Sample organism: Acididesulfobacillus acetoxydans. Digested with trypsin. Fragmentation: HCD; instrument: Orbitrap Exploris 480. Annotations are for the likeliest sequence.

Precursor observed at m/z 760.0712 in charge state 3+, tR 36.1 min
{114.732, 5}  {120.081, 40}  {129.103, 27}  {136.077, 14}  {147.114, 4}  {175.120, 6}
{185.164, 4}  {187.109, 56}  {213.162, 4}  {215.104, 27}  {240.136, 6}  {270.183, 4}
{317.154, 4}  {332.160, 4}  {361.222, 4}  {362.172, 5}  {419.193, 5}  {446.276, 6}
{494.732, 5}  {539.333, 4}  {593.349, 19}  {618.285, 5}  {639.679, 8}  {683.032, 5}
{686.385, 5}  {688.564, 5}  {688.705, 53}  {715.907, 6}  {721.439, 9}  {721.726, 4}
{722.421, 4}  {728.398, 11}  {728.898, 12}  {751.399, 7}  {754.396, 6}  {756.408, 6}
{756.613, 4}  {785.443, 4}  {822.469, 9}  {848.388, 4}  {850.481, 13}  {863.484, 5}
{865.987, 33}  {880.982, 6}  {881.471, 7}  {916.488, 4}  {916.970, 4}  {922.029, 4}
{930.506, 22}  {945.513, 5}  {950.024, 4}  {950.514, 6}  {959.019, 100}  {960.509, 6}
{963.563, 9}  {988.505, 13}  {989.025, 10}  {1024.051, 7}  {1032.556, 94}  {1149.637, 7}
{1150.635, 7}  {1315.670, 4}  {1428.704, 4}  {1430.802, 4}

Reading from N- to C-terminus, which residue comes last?
Residue: arginine (R).

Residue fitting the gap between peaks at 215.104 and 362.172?
The separation is 147.068, consistent with phenylalanine (F) at residue mass 147.068.

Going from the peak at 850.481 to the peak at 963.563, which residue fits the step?
They sit 113.082 apart, and that matches leucine or isoleucine (L/I) (residue mass 113.084).

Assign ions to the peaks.
120.081 imm(F); 175.120 y1; 187.109 a2; 215.104 b2; 361.222 y6²⁺; 362.172 b3; 419.193 b4; 446.276 y4; 593.349 y5; 639.679 y17³⁺; 688.705 y18³⁺; 715.907 y12²⁺; 721.439 y6; 721.726 y19³⁺; 754.396 prec-NH3³⁺; 785.443 y13-NH3²⁺; 822.469 y14²⁺; 848.388 b8; 850.481 y7; 865.987 y15²⁺; 916.970 b16²⁺; 930.506 y16²⁺; 950.024 y17-H2O²⁺; 950.514 y17-NH3²⁺; 959.019 y17²⁺; 963.563 y8; 1024.051 y18-NH3²⁺; 1032.556 y18²⁺; 1428.704 b13; 1430.802 y12

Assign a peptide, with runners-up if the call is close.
{"DVFGESGRPQELLEKFGLTR": 0.99}